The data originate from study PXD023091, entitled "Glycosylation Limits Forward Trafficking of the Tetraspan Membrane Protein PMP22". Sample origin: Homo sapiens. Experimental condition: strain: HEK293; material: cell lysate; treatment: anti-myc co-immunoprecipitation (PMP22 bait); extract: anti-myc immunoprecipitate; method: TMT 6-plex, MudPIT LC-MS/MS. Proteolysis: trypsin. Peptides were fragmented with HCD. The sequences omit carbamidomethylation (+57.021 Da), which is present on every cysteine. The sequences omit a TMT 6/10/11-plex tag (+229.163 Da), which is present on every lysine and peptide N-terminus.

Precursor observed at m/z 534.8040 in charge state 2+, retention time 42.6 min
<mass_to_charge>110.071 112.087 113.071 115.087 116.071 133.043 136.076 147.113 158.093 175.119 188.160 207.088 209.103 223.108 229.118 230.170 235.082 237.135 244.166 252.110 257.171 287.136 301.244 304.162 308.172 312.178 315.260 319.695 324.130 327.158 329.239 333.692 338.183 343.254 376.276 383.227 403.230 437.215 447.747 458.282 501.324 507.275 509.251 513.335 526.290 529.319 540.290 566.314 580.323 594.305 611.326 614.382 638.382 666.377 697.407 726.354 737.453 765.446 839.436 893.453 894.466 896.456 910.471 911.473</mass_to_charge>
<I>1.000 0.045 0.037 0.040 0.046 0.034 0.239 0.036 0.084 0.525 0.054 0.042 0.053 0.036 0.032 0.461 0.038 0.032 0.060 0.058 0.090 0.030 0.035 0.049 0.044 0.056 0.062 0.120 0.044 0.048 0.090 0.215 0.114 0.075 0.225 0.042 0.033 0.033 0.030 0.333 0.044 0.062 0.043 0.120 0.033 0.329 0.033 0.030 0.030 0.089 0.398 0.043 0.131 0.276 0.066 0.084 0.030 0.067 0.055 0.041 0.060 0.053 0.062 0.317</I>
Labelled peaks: 175.119: y1, 304.162: y2, 403.230: y3, 540.290: y4, 611.326: y5, 726.354: y6, 343.254: b1, 458.282: b2, 529.319: b3, 666.377: b4, 333.692: b4++, 765.446: b5, 383.227: b5++, 447.747: b6++, 158.093: y1-NH3, 287.136: y2-NH3, 594.305: y5-NH3, 315.260: a1, 501.324: a3, 638.382: a4, 737.453: a5, 526.290: parent-NH3++, 209.103: int AH, 229.118: int VE, 237.135: int HV, 308.172: int AHV, 324.130: int DAH, 437.215: int AHVE, 110.071: imm. H, 112.087: imm. R-NH3, 230.170: tag ion
Best hit: LDAHVER
Chance of being right: 0.99
Also possible: -
Modifications: only the fixed ones | Explained intensity: 66% | Bonds covered: 6 of 6 | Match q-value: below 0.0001 | Protein: Peroxisomal ATPase PEX1 (PEX1, O43933) | Location: 620-626